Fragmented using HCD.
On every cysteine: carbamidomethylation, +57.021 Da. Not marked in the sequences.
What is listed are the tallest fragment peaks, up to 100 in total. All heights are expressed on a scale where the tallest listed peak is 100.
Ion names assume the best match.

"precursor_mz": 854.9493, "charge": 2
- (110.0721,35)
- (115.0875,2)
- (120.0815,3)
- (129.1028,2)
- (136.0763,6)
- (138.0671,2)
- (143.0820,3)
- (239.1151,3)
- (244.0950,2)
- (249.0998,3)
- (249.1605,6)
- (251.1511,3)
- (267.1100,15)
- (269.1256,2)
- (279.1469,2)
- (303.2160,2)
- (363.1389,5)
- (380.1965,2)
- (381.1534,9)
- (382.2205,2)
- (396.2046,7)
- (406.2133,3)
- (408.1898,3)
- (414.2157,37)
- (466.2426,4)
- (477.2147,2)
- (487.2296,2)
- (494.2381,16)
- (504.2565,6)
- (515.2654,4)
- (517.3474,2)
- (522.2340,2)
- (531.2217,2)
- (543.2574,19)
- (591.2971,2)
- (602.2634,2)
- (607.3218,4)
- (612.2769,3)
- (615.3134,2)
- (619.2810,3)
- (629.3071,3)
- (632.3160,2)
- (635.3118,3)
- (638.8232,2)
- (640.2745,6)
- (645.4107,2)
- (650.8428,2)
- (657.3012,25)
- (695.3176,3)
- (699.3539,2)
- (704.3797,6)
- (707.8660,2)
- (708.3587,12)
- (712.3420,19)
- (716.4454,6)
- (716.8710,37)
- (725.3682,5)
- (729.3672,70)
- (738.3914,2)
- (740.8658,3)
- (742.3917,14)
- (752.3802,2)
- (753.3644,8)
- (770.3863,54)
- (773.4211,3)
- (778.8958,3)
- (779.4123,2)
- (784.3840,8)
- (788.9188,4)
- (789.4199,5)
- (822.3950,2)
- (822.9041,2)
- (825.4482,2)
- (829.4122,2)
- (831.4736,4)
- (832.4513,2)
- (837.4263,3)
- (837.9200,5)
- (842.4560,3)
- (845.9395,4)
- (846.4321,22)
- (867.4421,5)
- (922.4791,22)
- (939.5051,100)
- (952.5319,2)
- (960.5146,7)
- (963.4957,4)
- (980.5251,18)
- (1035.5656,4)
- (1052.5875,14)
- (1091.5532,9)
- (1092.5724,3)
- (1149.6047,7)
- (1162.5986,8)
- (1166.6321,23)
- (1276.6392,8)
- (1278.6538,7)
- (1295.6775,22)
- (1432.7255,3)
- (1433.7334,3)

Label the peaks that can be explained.
y4 (504.2565), y5 (632.3160), y6 (729.3672), y7 (842.4560), y8 (939.5051), y9 (1052.5875), y10 (1166.6321), y11 (1295.6775), y12 (1432.7255), y12++ (716.8710), y13++ (773.4211), b3 (414.2157), b4 (543.2574), b5 (657.3012), b6 (770.3863), b7 (867.4421), b8 (980.5251), b12++ (738.3914), b13++ (788.9188), y4-NH3 (487.2296), y6-NH3 (712.3420), y8-NH3 (922.4791), y9-NH3 (1035.5656), y10-NH3 (1149.6047), y11-NH3 (1278.6538), y12-H2O++ (707.8660), y12-NH3++ (708.3587), b3-H2O (396.2046), b5-NH3 (640.2745), b6-H2O (752.3802), b6-NH3 (753.3644), b8-NH3 (963.4957), a2 (249.1605), a4 (515.2654), a5 (629.3071), a6 (742.3917), a8 (952.5319), parent-H2O++ (845.9395), parent-NH3++ (846.4321), internal-HE-CO (239.1151), internal-EN (244.0950), internal-HE-H2O (249.0998), internal-LH (251.1511), internal-HE (267.1100), internal-LHE (380.1965), internal-HEN (381.1534), internal-PQR (382.2205), internal-LHEN (494.2381), imm(H) (110.0721), imm(Y) (136.0763), b13++ M+1 (789.4199), y12 M+1 (1433.7334)

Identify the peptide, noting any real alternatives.
YLHENLPIPQRNTN
Conf.: 99%

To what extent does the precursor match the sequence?
theoretical_mz=854.9419; error=+8.6 ppm.

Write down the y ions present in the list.
y4, y5, y6, y7, y8, y9, y10, y11, y12 and y13.